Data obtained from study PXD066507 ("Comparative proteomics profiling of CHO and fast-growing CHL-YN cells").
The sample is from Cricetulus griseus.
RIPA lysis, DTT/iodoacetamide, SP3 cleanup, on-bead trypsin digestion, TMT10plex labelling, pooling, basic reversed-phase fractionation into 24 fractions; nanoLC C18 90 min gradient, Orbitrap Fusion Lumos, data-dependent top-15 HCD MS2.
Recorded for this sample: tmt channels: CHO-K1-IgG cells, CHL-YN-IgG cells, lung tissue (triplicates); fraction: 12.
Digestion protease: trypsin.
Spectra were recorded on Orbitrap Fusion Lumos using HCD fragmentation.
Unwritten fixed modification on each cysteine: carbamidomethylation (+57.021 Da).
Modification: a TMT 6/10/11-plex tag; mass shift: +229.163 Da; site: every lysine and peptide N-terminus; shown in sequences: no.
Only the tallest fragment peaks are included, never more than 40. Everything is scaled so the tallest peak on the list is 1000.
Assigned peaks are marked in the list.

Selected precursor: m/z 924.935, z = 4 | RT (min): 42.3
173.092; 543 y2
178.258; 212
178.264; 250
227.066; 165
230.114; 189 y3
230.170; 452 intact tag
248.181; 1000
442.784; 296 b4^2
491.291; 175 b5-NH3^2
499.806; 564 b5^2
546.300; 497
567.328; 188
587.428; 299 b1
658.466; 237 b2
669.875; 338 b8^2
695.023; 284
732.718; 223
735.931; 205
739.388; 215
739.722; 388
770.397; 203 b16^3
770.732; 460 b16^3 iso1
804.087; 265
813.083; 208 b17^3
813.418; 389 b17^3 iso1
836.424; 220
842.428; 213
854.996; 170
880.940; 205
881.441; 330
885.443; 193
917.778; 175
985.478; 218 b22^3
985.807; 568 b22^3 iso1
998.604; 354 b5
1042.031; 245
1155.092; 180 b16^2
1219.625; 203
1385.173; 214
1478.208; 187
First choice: KAPENPQDEEERAELNQSEDADAAENGAGGP (0.90)
Modified residues: only the fixed ones
Formula: C145[13C]8H240N42[15N]2O62
Matched intensity: 48%
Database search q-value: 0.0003